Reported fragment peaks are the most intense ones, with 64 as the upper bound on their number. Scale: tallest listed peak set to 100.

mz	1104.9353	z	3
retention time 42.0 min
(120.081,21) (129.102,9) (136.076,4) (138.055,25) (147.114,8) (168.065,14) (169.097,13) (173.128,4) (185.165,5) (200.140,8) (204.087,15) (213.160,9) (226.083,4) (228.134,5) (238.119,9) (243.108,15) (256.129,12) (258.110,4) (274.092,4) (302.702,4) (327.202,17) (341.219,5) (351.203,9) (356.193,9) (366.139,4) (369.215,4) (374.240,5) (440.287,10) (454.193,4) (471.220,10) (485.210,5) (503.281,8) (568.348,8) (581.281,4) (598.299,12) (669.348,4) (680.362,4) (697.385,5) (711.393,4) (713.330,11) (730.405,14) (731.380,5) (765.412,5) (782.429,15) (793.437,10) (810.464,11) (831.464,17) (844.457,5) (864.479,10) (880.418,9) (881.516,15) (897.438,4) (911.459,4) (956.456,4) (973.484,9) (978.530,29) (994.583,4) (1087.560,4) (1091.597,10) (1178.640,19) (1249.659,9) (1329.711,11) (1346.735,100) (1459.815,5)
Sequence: LVNLQELALNQNQLDFLPASLFTNLENLK
Certainty: very strong
Mods: none
Molecular formula: C150H242N38O46
Theoretical neutral mass: 3311.7765 Da
Precursor error: +2.3 ppm
Share of listed intensity explained: 71%
Backbone bonds with an ion: 19 of 28
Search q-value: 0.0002
From protein: Platelet glycoprotein V (GP5, P40197)
Protein positions: 145-173
Protein's organism: Homo sapiens
Precursor neutral mass: 3311.784 Da
Order not fixed by the main ion series: L1-V2, N10-F16, N24-L25, N27-L28
Peaks accounted for: y12 (1346.74); y8 (978.53); immonium F (120.08); y10 (1178.64); b3 (327.20); y7 (831.46); b8 (881.52); int NQ (243.11); y6 (730.41); int PA (169.10); int PAS (256.13); b7 (810.46); y12-NH3 (1329.71); int NQLD (471.22); b4 (440.29); y9 (1091.60); b7-NH3 (793.44); b8-NH3 (864.48); int NLQ (356.19); y1-H2O (129.10); y11 (1249.66); int PAS-H2O (238.12); b2 (213.16); int NL-CO (200.14); y1 (147.11); y4 (503.28); b5 (568.35); a2 (185.17); y13 (1459.82); b6 (697.39); y3 (374.24); int NQNQ (485.21); int NL (228.13); int LPAS (369.22); b9 (994.58); int QE (258.11); b6-NH3 (680.36)

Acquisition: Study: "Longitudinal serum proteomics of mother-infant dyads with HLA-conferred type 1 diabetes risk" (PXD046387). Origin (species): Homo sapiens. Recorded for this sample: material: serum; clinical group: HLA-conferred type 1 diabetes risk. Protease for the digest: trypsin. Tandem mass spectra were obtained on Q Exactive HF by means of HCD fragmentation.